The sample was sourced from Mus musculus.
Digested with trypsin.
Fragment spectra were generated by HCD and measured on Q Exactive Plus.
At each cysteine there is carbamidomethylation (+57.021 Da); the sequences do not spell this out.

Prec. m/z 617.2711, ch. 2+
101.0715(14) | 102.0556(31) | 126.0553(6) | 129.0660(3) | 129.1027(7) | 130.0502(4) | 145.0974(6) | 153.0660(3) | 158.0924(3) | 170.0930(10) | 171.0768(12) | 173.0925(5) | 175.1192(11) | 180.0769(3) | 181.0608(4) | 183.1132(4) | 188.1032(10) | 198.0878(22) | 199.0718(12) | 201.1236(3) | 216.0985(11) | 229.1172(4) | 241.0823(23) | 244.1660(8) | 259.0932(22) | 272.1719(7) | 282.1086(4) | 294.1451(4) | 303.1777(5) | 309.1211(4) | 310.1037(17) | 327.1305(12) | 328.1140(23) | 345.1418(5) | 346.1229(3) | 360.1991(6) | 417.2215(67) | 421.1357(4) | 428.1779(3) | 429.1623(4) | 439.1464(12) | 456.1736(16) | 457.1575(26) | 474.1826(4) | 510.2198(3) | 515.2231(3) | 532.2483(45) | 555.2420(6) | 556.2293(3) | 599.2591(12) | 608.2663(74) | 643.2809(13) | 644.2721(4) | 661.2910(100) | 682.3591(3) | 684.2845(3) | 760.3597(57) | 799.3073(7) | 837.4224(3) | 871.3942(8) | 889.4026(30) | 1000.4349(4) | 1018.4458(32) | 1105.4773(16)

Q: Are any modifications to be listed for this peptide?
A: No modification to report.

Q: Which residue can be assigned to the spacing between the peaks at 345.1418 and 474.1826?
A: The two peaks differ by 129.0408; this matches glutamate (E), residue mass 129.0426.

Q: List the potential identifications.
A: QSEEVEDGGGAR
ID confidence: 99%

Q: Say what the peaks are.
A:
y1	175.1192
y3	303.1777
y4	360.1991
y5	417.2215
y6	532.2483
y7	661.2910
y8	760.3597
y9	889.4026
y10	1018.4458
y11	1105.4773
b2	216.0985
b3	345.1418
b4	474.1826
y1-NH3	158.0924
y6-NH3	515.2231
y7-H2O	643.2809
y9-H2O	871.3942
y10-H2O	1000.4349
b2-H2O	198.0878
b2-NH3	199.0718
b3-H2O	327.1305
b3-NH3	328.1140
b4-H2O	456.1736
b4-NH3	457.1575
b5-H2O	555.2420
b5-NH3	556.2293
b6-H2O	684.2845
b7-H2O	799.3073
a1	101.0715
a2	188.1032
prec-H2O++	608.2663
int. GA	129.0660
int. EV-CO	201.1236
int. EV	229.1172
int. EE-H2O	241.0823
int. EE	259.0932
int. SEE	346.1229
immonium E	102.0556

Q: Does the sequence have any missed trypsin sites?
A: There are none.

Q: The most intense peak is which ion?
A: The identity of the m/z 661.2910 peak is y7: the last 7 residues (EDGGGAR), charge 1+.

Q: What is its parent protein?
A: Long-chain-fatty-acid--CoA ligase 6 (Acsl6, Q91WC3), residues 60 to 71.